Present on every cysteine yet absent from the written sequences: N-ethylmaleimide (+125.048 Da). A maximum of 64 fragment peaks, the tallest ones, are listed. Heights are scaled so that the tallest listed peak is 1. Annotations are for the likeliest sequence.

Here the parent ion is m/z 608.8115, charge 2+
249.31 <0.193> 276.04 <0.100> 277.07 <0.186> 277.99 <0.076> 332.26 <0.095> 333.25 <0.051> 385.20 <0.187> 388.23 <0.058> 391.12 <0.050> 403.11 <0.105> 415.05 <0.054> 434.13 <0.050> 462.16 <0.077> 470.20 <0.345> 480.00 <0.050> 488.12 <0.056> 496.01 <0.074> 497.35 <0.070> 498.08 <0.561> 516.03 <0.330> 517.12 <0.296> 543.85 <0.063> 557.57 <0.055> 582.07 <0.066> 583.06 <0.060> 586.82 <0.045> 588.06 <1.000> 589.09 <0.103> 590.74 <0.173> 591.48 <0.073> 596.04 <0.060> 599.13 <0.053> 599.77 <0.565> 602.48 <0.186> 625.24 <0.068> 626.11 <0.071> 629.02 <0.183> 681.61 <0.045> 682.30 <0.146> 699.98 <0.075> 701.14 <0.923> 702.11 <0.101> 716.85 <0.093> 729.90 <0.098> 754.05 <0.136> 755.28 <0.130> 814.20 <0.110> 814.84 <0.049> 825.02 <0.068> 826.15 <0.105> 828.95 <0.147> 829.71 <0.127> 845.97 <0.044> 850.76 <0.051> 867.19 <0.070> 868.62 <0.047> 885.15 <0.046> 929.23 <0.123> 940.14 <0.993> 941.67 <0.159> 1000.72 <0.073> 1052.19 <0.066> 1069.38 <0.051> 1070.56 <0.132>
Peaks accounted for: y3 +GQK at 332.26 | y6 +ANA at 588.06 | y7 +I at 701.14 | y9 +DI at 929.23 | b5 at 516.03 | b6 +I at 629.02 | b7 +A at 699.98 | b9 +NA at 885.15 | y11-H2O at 1069.38 | b5-H2O at 498.08 | b7-H2O at 682.30 | b9-H2O at 867.19 | b11-H2O at 1052.19 | a5 at 488.12 | y4 or b4 at 403.11 | b8 or y8 at 814.20 | b11 or y11-NH3 at 1070.56 | p-H2O++ at 599.77 | y6 13C at 589.09 | y7 13C at 702.11
First choice: ESADIIANAGQK
Reliability: 99%
Also possible: none
Modified residues: none; Error: -0.9 ppm; Explained intensity: 48%; Backbone bonds with an ion: 5 of 11; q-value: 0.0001; Measured neutral mass: 1215.608 Da; Order not fixed by the main ion series: E1-A3, D4-I5, N8-A9, G10-K12

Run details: Proteins were subjected to digestion with trypsin. Fragmentation was carried out by CID, with Orbitrap Fusion Lumos as the instrument. Fragment masses are of low resolution, good to about 0.5 m/z.